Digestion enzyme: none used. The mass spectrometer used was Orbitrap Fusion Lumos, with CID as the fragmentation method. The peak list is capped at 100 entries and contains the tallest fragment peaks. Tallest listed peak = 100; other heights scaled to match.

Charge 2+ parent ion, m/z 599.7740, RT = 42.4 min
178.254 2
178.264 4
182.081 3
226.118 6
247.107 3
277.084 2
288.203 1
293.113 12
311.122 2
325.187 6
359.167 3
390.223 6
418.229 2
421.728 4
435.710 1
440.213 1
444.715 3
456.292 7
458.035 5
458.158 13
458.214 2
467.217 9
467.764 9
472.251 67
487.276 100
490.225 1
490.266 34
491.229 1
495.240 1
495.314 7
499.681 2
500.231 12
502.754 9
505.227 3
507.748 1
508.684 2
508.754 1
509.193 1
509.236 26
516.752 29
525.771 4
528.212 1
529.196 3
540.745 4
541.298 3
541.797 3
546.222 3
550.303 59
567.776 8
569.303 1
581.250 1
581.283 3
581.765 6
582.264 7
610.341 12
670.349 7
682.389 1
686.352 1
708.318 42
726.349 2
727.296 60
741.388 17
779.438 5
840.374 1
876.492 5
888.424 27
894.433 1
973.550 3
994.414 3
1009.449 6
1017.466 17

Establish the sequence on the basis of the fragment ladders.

The precursor has m/z 599.7740 and charge 2+, which gives a neutral mass of 1197.533 Da.

y ladder from the C-terminus, baseline water + proton = 19.018:
y1 182.081: +163.063 = Y
y2 311.122: +129.041 = E
y3 458.158: +147.036 = M(+15.99)
y4 529.196: +71.038 = A
y6 727.296: +198.100 = possibly P + T (order not shown)
y7 840.374: +113.078 = L/I
Taking the last y ion from MH+ leaves 358.17 = unidentified residues

b series, N-terminal residue first, counted from a proton (1.007):
b? 359.167: +358.160 = unidentified residues
b? 472.251: +113.084 = L/I
b? 569.303: +97.052 = P
b? 670.349: +101.046 = T
b? 741.388: +71.039 = A
b? 888.424: +147.036 = M(+15.99)
b? 1017.466: +129.042 = E
Delta (MH+ - H2O - last b): 163.06 = Y

The steps fix (358.160 Da)LPTAM(ox)EY, where a mass stands for residues that they leave open. L stands for leucine or isoleucine, which have the same mass.

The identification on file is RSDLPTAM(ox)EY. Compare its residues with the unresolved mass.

358.160 = RSD (calculated 358.160)
Whole peptide: calculated 1197.534 Da, measured 1197.533.

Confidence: 0.99
Peaks accounted for: 182.081 (y1) | 311.122 (y2) | 458.158 (y3) | 529.196 (y4) | 727.296 (y6) | 840.374 (y7) | 359.167 (b3) | 472.251 (b4) | 569.303 (b5) | 670.349 (b6) | 741.388 (b7) | 888.424 (b8) | 444.715 (b8^2) | 1017.466 (b9) | 509.236 (b9^2) | 293.113 (y2-18) | 435.710 (b8-18^2) | 500.231 (b9-18^2) | 567.776 (precursor-64^2) | 546.222 (int PTAM(ox)E)